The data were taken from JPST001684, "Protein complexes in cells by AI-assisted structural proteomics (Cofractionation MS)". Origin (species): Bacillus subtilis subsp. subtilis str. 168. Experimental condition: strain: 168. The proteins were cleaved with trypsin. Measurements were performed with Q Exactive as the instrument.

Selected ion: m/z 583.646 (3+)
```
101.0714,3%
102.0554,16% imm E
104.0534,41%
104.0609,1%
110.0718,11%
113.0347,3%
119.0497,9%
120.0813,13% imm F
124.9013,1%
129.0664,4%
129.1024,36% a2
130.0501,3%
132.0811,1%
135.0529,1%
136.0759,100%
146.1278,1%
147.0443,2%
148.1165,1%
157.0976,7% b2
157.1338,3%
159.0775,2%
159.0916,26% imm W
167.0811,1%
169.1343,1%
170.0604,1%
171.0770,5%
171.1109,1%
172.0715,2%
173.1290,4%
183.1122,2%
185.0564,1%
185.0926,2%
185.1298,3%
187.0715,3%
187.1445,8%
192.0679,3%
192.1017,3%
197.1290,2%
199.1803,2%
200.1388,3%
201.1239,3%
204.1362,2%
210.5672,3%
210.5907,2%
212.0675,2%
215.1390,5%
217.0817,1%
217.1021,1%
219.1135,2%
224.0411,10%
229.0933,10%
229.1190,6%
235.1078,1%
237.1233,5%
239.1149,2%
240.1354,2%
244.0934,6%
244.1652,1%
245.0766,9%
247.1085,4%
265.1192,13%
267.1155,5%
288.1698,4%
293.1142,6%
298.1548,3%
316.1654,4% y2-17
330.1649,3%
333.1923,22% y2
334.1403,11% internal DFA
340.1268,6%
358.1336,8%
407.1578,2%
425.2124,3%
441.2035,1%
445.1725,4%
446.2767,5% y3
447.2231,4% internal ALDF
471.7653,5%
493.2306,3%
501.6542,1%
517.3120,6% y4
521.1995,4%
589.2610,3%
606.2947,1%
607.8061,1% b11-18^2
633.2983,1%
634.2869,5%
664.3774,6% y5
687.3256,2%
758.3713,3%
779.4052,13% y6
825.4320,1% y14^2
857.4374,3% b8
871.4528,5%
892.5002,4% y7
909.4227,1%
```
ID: VGEKKEDALDFALWK
Match confidence: 99%
Chemical formula: C81H125N19O24
Backbone bonds with an ion: 8 of 14
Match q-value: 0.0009
Neutral mass: 1747.916 Da
Order not shown by the fragments: E3-A8, W14-K15